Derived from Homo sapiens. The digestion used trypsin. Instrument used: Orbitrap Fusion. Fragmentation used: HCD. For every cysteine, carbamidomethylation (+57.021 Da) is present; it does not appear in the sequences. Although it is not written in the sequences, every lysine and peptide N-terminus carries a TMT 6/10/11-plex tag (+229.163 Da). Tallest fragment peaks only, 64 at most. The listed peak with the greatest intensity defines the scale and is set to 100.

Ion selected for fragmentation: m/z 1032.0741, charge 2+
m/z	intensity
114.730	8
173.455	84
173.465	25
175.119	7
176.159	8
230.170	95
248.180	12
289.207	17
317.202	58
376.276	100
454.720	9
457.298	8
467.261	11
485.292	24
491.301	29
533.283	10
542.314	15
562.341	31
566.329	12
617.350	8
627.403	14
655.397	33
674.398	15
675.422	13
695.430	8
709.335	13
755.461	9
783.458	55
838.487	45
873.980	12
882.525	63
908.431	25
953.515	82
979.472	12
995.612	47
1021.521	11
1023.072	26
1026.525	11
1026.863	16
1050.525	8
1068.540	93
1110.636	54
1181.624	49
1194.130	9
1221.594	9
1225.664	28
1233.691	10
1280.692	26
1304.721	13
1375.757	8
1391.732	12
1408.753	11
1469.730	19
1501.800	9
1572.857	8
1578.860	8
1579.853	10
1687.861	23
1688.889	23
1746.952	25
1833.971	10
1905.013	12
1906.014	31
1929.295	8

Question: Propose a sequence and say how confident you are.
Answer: SPAGLQVLN(+0.98)DYLADK
Probability: 0.99

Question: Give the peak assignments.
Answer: 376.276 [y1]; 491.301 [y2]; 562.341 [y3]; 675.422 [y4]; 838.487 [y5]; 953.515 [y6]; 1068.540 [y7]; 1181.624 [y8]; 1280.692 [y9]; 1408.753 [y10]; 1578.860 [y12]; 1746.952 [y14]; 873.980 [y14++]; 317.202 [b1]; 485.292 [b3]; 542.314 [b4]; 655.397 [b5]; 783.458 [b6]; 882.525 [b7]; 995.612 [b8]; 1110.636 [b9]; 1225.664 [b10]; 1501.800 [b12]; 1572.857 [b13]; 1687.861 [b14]; 1050.525 [y7-H2O]; 1391.732 [y10-NH3]; 289.207 [a1]; 457.298 [a3]; 627.403 [a5]; 755.461 [a6]; 1023.072 [prec-H2O++]; 467.261 [int(PAGLQ)]; 566.329 [int(PAGLQV)]; 230.170 [whole tag]; 1579.853 [y12 isotope]

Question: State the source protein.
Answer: Elongation factor 1-beta (EEF1B2, P24534), residues 8 to 22.